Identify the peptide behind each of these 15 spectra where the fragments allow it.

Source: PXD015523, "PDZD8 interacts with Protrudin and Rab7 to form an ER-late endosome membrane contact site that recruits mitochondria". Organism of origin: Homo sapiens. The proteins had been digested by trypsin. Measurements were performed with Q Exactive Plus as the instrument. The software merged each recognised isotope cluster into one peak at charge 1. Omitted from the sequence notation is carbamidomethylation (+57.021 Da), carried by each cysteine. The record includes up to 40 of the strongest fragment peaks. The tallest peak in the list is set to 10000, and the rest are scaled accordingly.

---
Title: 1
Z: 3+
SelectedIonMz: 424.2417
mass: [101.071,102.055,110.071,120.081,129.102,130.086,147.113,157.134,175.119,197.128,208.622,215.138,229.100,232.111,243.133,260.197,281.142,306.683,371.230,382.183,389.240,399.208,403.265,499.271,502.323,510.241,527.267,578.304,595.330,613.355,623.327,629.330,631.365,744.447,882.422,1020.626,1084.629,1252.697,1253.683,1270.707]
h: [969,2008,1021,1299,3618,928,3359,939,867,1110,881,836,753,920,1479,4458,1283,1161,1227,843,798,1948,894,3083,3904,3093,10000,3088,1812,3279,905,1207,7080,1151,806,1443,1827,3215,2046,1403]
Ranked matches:
1) QRNQLELELK: very strong
Mods: none
Matched intensity: 68%
Bonds covered: 7 of 9
Assignments: 101.071 a1; 102.055 immonium E; 129.102 y1-H2O; 130.086 y1-NH3; 147.113 y1; 215.138 int(LE-CO); 243.133 int(LE); 260.197 y2; 371.230 y3-H2O; 382.183 b3-NH3; 389.240 y3; 399.208 b3; 499.271 a4; 502.323 y4; 510.241 b4-NH3; 527.267 b4; 613.355 y5-H2O; 623.327 b5-NH3; 631.365 y5; 744.447 y6; 1270.707 precursor

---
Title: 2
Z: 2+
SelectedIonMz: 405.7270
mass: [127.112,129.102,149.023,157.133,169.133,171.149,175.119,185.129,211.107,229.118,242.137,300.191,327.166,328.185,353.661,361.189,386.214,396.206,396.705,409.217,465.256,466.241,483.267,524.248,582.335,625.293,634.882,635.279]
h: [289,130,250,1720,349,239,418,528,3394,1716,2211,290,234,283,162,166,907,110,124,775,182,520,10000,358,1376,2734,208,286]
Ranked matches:
1) [Acetyl]-SVVPPNR: very strong
Mods: acetylation on the N-terminus
Matched intensity: 71%
Bonds covered: 4 of 6
Protein: Cleavage and polyadenylation specificity factor subunit 5 (NUDT21, O43809)
Organism: Homo sapiens
Assignments: 175.119 y1; 211.107 b2-H2O; 229.118 b2; 242.137 y4++; 300.191 a3; 328.185 b3; 386.214 y3; 465.256 y4-H2O; 466.241 y4-NH3; 483.267 y4; 582.335 y5

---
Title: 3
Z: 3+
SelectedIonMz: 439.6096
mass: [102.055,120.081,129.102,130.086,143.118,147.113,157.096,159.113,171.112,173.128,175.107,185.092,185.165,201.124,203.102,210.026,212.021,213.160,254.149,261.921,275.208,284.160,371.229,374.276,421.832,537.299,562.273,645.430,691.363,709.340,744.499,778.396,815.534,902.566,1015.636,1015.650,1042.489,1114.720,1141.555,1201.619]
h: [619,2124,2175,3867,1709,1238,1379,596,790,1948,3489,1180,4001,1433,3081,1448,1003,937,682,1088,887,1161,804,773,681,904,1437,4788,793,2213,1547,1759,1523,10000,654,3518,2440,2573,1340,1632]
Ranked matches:
1) TTVISAVGTIVKK: very strong
Mods: none
Matched intensity: 72%
Bonds covered: 9 of 12
Protein: SAP30-binding protein (SAP30BP, Q9UHR5)
Organism: Homo sapiens
Assignments: 129.102 y1-H2O; 130.086 y1-NH3; 143.118 int(AV-CO); 147.113 y1; 157.096 int(VG); 171.112 int(AV); 173.128 int(TV-CO); 175.107 a2; 185.092 b2-H2O; 185.165 int(VI-CO); 201.124 int(TV); 203.102 b2; 213.160 int(VI); 275.208 y2; 284.160 b3-H2O; 371.229 int(VISA); 374.276 y3; 645.430 y6; 744.499 y7; 815.534 y8; 902.566 y9; 1015.650 y10; 1114.720 y11

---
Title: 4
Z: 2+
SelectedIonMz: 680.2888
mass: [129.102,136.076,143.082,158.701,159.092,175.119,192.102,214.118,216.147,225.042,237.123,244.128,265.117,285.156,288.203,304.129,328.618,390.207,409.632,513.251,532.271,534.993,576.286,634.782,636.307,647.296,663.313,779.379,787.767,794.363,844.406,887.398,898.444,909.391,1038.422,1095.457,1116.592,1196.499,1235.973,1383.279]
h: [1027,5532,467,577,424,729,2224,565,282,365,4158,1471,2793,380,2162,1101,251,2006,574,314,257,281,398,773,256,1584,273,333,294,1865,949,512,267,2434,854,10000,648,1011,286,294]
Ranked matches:
1) YTGEDFDEDLR: very strong
Mods: none
Matched intensity: 68%
Bonds covered: 9 of 10
Protein: Cytoplasmic dynein 1 heavy chain 1 (DYNC1H1, Q14204)
Organism: Homo sapiens
Assignments: 136.076 immonium Y; 175.119 y1; 237.123 a2; 265.117 b2; 288.203 y2; 304.129 b3-H2O; 532.271 y4; 647.296 y5; 794.363 y6; 909.391 y7; 1038.422 y8; 1095.457 y9; 1196.499 y10

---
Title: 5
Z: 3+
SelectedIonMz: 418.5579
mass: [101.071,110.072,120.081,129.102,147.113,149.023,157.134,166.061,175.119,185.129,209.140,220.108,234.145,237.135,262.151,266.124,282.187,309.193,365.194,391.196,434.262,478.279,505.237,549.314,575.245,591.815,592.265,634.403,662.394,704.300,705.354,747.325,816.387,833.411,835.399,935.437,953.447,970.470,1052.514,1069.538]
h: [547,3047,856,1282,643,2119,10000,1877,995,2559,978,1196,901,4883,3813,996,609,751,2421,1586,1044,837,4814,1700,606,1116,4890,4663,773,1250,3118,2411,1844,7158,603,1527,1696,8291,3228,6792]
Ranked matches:
1) ALVHQLSNESR: very strong
Mods: none
Matched intensity: 83%
Bonds covered: 10 of 10
Protein: Oxysterol-binding protein-related protein 3 (OSBPL3, Q9H4L5)
Organism: Homo sapiens
Assignments: 101.071 immonium Q; 110.072 immonium H; 157.134 a2; 175.119 y1; 185.129 b2; 209.140 int(VH-CO); 237.135 int(VH); 262.151 y2; 266.124 int(HQ); 365.194 int(VHQ); 391.196 y3; 478.279 int(LVHQ); 505.237 y4; 549.314 b5; 575.245 y5-NH3; 591.815 y10++; 592.265 y5; 634.403 a6; 662.394 b6; 705.354 y6; 816.387 y7-NH3; 833.411 y7; 953.447 y8-NH3; 970.470 y8; 1052.514 y9-NH3; 1069.538 y9

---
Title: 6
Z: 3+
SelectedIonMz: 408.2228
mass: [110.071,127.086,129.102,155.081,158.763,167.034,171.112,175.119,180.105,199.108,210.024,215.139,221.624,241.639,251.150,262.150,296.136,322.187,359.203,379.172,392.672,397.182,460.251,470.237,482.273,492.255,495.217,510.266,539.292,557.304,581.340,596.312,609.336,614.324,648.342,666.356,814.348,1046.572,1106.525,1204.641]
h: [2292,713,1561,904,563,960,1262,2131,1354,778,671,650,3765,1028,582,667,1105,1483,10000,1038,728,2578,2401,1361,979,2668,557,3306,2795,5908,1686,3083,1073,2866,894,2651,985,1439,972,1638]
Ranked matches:
1) SAHTLVGPTPSR: very strong
Mods: none
Matched intensity: 82%
Bonds covered: 9 of 11
Protein: Isoform 3 of Treacle protein (TCOF1, Q13428-3)
Organism: Homo sapiens
Assignments: 110.071 immonium H; 127.086 int(GP-CO); 155.081 int(GP); 171.112 int(PT-CO); 175.119 y1; 180.105 y3++; 199.108 int(PT); 215.139 int(TL); 221.624 y4-H2O++; 262.150 y2; 296.136 b3; 359.203 y3; 379.172 b4-H2O; 397.182 b4; 460.251 y4; 482.273 a5; 492.255 b5-H2O; 510.266 b5; 539.292 y5-H2O; 557.304 y5; 581.340 a6; 596.312 y6-H2O; 609.336 b6; 614.324 y6; 648.342 b7-H2O; 666.356 b7; 1046.572 y10-H2O

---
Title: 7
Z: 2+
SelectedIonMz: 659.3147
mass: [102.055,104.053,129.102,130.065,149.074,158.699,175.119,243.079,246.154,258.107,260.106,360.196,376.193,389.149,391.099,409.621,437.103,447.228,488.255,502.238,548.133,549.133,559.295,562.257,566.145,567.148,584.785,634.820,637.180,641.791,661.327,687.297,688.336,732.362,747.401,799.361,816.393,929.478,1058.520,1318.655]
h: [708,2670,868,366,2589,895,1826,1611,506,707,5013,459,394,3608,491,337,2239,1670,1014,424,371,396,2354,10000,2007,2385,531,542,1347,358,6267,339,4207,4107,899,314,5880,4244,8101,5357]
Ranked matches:
1) MQELQEAQNAR: very strong
Mods: none
Matched intensity: 50%
Bonds covered: 9 of 10
Protein: Tight junction protein 2 (TJP2, Q9UDY2)
Organism: Homo sapiens
Assignments: 102.055 immonium E; 104.053 immonium M; 175.119 y1; 243.079 b2-NH3; 246.154 y2; 258.107 int(QE); 260.106 b2; 360.196 y3; 389.149 b3; 488.255 y4; 502.238 b4; 559.295 y5; 584.785 y10-H2O++; 688.336 y6; 799.361 y7-NH3; 816.393 y7; 929.478 y8; 1058.520 y9

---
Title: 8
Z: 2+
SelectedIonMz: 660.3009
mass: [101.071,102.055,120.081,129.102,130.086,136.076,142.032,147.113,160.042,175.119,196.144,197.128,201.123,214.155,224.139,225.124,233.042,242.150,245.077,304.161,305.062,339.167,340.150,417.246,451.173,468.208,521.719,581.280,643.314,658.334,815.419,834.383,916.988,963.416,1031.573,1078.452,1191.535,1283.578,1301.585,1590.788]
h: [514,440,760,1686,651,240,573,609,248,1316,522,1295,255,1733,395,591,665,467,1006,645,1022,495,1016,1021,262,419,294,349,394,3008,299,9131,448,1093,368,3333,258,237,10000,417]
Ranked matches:
1) QLDFTYEM[Oxidation]TR: strong
Mods: oxidation on M8
Matched intensity: 26%
Bonds covered: 4 of 9
Protein: WD repeat-containing protein 81 (WDR81, Q562E7)
Organism: Homo sapiens
Assignments: 101.071 a1; 102.055 immonium E; 120.081 immonium F; 136.076 immonium Y; 175.119 y1; 214.155 a2; 224.139 b2-H2O; 225.124 b2-NH3; 242.150 b2; 339.167 b3-H2O; 340.150 b3-NH3; 963.416 y7; 1078.452 y8; 1191.535 y9

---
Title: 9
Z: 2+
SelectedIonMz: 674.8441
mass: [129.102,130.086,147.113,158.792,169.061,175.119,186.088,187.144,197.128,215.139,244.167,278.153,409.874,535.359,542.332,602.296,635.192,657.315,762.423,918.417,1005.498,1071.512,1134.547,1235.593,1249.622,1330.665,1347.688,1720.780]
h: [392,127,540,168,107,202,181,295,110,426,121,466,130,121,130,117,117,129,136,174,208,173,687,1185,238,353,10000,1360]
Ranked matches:
1) LTENENKLEMK: very strong
Mods: none
Matched intensity: 25%
Bonds covered: 6 of 10
Protein: Protocadherin Fat 1 (FAT1, Q14517)
Organism: Homo sapiens
Assignments: 129.102 y1-H2O; 130.086 y1-NH3; 147.113 y1; 187.144 a2; 197.128 b2-H2O; 215.139 b2; 278.153 y2; 762.423 y6; 1005.498 y8; 1134.547 y9; 1235.593 y10

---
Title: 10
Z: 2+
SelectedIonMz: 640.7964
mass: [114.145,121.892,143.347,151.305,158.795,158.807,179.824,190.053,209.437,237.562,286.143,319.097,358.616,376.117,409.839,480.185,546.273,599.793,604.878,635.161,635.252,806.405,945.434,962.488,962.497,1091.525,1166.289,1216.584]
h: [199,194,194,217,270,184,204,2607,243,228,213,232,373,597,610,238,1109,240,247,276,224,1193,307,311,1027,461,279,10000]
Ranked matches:
1) [Acetyl]-M[Oxidation]ERMNWLSR: strong
Mods: acetylation on the N-terminus and oxidation on M1
Matched intensity: 29%
Bonds covered: 3 of 8
Protein: FHF complex subunit HOOK-interacting protein 1B (FHIP1B, Q8N612)
Organism: Homo sapiens
Assignments: 190.053 b1; 319.097 b2; 546.273 y8++; 806.405 y6; 962.497 y7; 1091.525 y8

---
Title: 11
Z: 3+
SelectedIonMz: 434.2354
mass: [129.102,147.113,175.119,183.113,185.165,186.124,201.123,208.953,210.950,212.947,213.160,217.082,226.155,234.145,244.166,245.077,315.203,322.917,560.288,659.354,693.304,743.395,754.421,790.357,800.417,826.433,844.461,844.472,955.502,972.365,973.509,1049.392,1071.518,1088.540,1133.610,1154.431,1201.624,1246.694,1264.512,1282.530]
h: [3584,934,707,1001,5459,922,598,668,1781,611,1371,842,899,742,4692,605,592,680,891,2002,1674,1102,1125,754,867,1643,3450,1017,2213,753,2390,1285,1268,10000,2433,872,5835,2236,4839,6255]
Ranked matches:
1) VLDEGKVNMAPK: very strong
Mods: none
Matched intensity: 56%
Bonds covered: 9 of 11
Protein: Transport and Golgi organization protein 1 homolog (MIA3, Q5JRA6)
Organism: Homo sapiens
Assignments: 129.102 y1-H2O; 147.113 y1; 185.165 a2; 186.124 int(GK); 213.160 b2; 217.082 int(DE-CO); 226.155 y2-H2O; 244.166 y2; 245.077 int(DE); 315.203 y3; 560.288 y5; 659.354 y6; 844.472 y8; 955.502 y9-H2O; 973.509 y9; 1071.518 y10-NH3; 1088.540 y10; 1201.624 y11

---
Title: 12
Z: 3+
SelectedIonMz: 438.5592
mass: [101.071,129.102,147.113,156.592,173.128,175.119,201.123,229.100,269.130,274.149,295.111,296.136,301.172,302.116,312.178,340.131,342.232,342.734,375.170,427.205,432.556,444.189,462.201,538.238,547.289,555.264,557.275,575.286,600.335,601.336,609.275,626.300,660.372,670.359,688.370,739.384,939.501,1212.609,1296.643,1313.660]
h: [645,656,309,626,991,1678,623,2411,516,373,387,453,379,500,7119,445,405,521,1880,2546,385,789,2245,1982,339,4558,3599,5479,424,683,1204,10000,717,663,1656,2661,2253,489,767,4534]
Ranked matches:
1) TLCSHVAAEGLR: strong
Mods: only the fixed ones
Matched intensity: 21%
Bonds covered: 4 of 11
Protein: Isoform 2 of Pyridoxine-5'-phosphate oxidase (PNPO, Q9NVS9-2)
Organism: Homo sapiens
Assignments: 175.119 y1; 375.170 b3; 432.556 precursor-H2O+++; 444.189 b4-H2O; 462.201 b4; 939.501 y9; 1212.609 y11; 1313.660 precursor

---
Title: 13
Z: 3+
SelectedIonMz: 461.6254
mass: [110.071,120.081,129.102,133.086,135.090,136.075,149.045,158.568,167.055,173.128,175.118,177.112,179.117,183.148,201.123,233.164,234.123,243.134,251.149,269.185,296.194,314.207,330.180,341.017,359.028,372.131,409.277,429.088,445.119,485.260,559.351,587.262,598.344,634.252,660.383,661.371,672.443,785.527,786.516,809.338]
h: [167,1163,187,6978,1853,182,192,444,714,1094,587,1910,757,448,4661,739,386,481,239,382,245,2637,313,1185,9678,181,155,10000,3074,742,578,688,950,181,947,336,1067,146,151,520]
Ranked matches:
1) HLPHILLGTLLR: strong
Mods: none
Matched intensity: 9%
Bonds covered: 6 of 11
Protein: HAUS augmin-like complex subunit 5 (HAUS5, O94927)
Organism: Homo sapiens
Assignments: 110.071 immonium H; 175.118 y1; 243.134 b4++; 251.149 b2; 485.260 b4; 559.351 y5; 598.344 b5; 672.443 y6; 785.527 y7

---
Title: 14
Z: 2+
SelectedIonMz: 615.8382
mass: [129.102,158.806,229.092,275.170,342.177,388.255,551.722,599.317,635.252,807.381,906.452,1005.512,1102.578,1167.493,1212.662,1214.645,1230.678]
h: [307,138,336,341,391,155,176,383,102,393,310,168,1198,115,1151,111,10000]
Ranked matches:
1) KPSSATPVATSGK: weak
Assignments: 129.102 y1-H2O; 1005.512 y11; 1102.578 y12

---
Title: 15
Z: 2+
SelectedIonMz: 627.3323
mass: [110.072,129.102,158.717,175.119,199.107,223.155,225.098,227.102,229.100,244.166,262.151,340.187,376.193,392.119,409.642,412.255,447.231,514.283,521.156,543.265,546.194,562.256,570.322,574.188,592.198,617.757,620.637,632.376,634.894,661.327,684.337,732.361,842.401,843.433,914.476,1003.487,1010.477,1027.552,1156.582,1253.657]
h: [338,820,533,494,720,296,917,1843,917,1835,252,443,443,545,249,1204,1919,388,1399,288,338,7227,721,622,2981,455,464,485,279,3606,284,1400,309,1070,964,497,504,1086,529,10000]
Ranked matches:
1) MPEPTKSAPAPK: strong
Mods: none
Matched intensity: 33%
Bonds covered: 4 of 11
Protein: Histone H2B type 1-D (H2BC5, P58876)
Organism: Homo sapiens
Assignments: 129.102 y1-H2O; 229.100 b2; 244.166 y2; 412.255 y4; 570.322 y6; 684.337 b6; 842.401 b8; 1010.477 b10; 1253.657 precursor